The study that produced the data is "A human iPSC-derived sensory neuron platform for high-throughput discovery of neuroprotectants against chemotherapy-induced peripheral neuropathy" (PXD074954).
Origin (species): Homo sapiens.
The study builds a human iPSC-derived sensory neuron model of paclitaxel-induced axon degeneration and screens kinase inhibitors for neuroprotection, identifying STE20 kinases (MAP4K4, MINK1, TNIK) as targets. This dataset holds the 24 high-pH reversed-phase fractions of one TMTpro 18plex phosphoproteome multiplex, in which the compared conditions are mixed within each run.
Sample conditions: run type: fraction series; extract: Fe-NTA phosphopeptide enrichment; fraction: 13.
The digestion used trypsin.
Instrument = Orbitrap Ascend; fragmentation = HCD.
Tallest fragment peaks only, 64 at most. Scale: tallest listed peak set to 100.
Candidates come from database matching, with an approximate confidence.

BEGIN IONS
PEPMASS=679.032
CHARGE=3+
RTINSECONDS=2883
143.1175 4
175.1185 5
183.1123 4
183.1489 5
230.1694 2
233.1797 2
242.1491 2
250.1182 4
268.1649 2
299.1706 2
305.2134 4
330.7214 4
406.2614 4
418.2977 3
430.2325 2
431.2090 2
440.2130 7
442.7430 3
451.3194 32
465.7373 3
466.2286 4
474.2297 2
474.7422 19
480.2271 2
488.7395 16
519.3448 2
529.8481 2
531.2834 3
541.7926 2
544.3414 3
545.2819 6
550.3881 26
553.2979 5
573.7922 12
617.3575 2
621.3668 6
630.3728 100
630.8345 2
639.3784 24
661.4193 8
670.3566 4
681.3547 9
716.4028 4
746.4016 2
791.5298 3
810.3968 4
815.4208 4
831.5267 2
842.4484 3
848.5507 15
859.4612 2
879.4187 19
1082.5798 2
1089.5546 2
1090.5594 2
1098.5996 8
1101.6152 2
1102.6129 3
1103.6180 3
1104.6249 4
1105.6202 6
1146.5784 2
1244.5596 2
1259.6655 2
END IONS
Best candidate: (tmtpro)-TM(ox)QES(ph)PLGLQVK(tmtpro)
Assignment confidence: 0.99
Formula: C73[13C]14H150N17[15N]4O29PS
Bonds covered: 9 of 11
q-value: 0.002
Order not shown by the fragments: P6-L7, L9-Q10
Ion assignments:
ion	m/z
int PLG	268.1649
int GLQ	299.1706
tag ion	305.2134
b1	406.2614
y1	451.3194
y7^2+	529.8481
y2	550.3881
b2	553.2979
b3-CH4SO	617.3575
y3-NH3	661.4193
b3	681.3547
b4-CH4SO	746.4016
y4	791.5298
b4	810.3968
y11^2+	815.4208
y5-NH3	831.5267
y5	848.5507
b5-H3PO4	879.4187
b7-H3PO4	1089.5546
b7-H3PO4 iso1	1090.5594
b8-H3PO4	1146.5784
b8	1244.5596
b9-H3PO4	1259.6655